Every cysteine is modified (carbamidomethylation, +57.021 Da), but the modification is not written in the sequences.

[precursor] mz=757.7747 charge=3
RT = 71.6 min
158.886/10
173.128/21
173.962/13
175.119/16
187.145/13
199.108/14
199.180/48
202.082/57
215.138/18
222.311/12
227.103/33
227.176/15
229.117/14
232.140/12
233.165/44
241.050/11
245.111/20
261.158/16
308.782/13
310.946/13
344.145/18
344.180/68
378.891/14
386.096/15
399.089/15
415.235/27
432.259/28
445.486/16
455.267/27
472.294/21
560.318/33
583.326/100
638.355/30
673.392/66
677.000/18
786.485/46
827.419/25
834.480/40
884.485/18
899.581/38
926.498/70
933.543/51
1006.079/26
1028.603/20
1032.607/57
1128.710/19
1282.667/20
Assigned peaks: 175.119 y1 | 232.140 y2 | 432.259 y4 | 560.318 y5 | 673.392 y6 | 786.485 y7 | 899.581 y8 | 1028.603 y9 | 1006.079 y19++ | 261.158 b2 | 415.235 b4-H2O | 233.165 a2
What it could be:
#1 LFTAIADKGINVELILQSIGR, probability 90%
Modified residues: none
Elemental formula: C103H175N27O30
Calculated monoisotopic mass: 2270.2998 Da
Protein match: aspartate kinase (ANACAC_01356, B0MCR4)
Location: 33-53
Organism: Anaerostipes caccae
Residues the ladder does not order: L1-F2, T3-V12, S18-I19

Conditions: Species in the dataset: Anaerostipes caccae and Pseudoramibacter alactolyticus. Sample details: material: cells; time: mid-exponential phase. Proteins were cut into peptides with trypsin. Mass spectrometer Q Exactive, fragmentation HCD.